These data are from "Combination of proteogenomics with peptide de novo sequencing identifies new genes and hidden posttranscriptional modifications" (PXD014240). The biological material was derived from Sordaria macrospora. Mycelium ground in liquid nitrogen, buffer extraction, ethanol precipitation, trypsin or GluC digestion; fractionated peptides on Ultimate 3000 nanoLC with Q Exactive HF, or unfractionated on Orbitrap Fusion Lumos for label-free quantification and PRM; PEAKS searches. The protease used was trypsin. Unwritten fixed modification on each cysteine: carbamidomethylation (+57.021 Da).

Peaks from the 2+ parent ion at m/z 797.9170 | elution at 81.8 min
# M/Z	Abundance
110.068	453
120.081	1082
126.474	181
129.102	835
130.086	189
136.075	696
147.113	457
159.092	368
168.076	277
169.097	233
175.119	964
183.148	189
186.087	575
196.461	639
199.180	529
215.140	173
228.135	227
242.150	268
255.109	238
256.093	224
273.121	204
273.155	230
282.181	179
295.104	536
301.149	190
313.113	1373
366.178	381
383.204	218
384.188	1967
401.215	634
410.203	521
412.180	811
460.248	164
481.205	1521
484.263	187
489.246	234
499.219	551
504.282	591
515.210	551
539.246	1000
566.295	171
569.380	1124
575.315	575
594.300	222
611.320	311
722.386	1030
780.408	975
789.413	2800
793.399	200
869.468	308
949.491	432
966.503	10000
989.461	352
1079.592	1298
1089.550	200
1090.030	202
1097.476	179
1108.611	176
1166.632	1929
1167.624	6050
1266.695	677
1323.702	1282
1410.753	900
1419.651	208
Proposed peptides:
1. QGSGVSLPFFASLER: 0.99
Elemental formula: C72H111N19O22
Calculated mass: 1593.8151 Da
Mass error: +2.7 ppm
Cleavages seen: 10 of 14
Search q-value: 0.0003
Organism: Sordaria macrospora
Measured neutral mass: 1593.819 Da
Peak assignments: imm F = 120.081, b2-H2O = 168.076, y1 = 175.119, b2 = 186.087, b3-H2O = 255.109, b3-NH3 = 256.093, b3 = 273.121, GSGV internal = 301.149, b4-NH3 = 313.113, b5-NH3 = 412.180, b6-NH3 = 499.219, y4 = 504.282, y5 = 575.315, b7-H2O = 611.320, y6 = 722.386, parent-NH3²⁺ = 789.413, y7 = 869.468, y8-NH3 = 949.491, y8 = 966.503, y9 = 1079.592, y10 = 1166.632